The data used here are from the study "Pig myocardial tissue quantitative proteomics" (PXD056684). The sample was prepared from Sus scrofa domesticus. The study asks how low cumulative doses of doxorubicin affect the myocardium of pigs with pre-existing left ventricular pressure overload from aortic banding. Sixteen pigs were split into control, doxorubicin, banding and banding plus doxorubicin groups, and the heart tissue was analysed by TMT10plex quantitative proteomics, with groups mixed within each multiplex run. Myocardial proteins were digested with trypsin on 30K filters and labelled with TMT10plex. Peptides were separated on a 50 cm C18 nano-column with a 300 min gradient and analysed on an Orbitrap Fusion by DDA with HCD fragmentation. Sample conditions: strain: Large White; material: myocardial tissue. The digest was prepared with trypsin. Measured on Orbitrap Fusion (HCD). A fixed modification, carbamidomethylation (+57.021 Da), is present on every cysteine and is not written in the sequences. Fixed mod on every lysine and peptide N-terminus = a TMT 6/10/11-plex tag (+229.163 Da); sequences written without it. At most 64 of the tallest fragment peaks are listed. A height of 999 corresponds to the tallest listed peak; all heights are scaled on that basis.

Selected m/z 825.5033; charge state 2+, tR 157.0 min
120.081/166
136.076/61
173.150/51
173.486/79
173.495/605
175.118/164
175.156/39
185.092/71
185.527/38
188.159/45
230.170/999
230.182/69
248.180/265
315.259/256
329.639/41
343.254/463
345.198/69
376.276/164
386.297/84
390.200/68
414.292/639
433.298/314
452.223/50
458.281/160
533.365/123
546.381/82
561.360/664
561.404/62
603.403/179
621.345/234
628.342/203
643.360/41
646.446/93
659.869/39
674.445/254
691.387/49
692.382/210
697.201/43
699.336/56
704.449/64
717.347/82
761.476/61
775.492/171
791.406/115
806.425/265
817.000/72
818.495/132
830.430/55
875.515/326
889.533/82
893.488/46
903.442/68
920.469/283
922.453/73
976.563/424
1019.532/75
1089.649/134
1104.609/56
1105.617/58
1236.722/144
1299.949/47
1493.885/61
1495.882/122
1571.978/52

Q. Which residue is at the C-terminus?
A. Lysine (K).

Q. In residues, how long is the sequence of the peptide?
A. 13 residues in total.

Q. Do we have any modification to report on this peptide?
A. No.

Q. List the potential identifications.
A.
1. LAFITGGGTGIGK | firm

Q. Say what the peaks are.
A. immonium F = 120.081; whole tag = 230.170; a1 = 315.259; b1 = 343.254; y1 = 376.276; a2 = 386.297; b2 = 414.292; y2 = 433.298; a3 = 533.365; y3 = 546.381; b3 = 561.360; y4 = 603.403; a4 = 646.446; b4 = 674.445; y5 = 704.449; y6 = 761.476; b5 = 775.492; y7 = 818.495; y8 = 875.515; b7 = 889.533; y9 = 976.563; y10 = 1089.649; y11 = 1236.722